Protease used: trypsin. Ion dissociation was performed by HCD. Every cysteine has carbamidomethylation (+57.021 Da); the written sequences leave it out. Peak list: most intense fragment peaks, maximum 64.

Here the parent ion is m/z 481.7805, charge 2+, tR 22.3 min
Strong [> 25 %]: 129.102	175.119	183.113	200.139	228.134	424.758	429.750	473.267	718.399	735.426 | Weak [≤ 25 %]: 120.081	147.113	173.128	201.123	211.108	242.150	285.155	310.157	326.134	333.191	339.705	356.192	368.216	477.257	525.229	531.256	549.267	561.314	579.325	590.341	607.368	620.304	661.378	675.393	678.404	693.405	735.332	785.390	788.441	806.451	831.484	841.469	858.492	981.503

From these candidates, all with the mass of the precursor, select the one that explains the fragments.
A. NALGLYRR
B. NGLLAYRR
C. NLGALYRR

The answer is C.

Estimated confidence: 0.99
Assigned peaks:
175.119	y1
607.368	y4
678.404	y5
339.705	y5²⁺
735.426	y6
368.216	y6²⁺
424.758	y7²⁺
228.134	b2
285.155	b3
356.192	b4
788.441	b7
477.257	y3-NH3
590.341	y4-NH3
661.378	y5-NH3
718.399	y6-NH3
831.484	y7-NH3
211.108	b2-NH3
200.139	a2
473.267	precursor-NH3²⁺
242.150	internal LGA